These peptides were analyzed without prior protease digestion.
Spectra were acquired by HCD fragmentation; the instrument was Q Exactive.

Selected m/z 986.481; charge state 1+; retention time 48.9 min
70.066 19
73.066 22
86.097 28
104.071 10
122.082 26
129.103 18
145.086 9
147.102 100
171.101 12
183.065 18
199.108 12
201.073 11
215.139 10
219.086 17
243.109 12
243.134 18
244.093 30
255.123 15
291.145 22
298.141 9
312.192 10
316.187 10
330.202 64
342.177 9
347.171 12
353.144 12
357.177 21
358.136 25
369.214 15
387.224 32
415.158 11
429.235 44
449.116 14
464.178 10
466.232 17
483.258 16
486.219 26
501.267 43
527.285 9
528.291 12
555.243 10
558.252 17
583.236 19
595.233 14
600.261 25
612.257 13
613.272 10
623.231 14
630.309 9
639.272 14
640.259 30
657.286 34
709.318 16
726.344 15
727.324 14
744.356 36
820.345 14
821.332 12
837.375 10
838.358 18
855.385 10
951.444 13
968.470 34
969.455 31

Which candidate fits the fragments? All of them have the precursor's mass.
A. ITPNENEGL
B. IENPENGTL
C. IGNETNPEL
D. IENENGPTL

It is D, IENENGPTL.

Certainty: 99%
What each peak is: 70.066 imm. P; 86.097 imm. L/I; 199.108 PT internal; 215.139 a2; 243.134 b2; 244.093 EN internal; 312.192 y3-H2O; 330.202 y3; 357.177 b3; 358.136 NEN internal; 369.214 y4-H2O; 387.224 y4; 415.158 NENG internal; 483.258 y5-H2O; 486.219 b4; 501.267 y5; 583.236 b5-NH3; 600.261 b5; 630.309 y6; 639.272 b6-H2O; 640.259 b6-NH3; 657.286 b6; 726.344 y7-H2O; 727.324 y7-NH3; 744.356 y7; 837.375 b8-H2O; 838.358 b8-NH3; 855.385 b8; 968.470 precursor-H2O; 969.455 precursor-NH3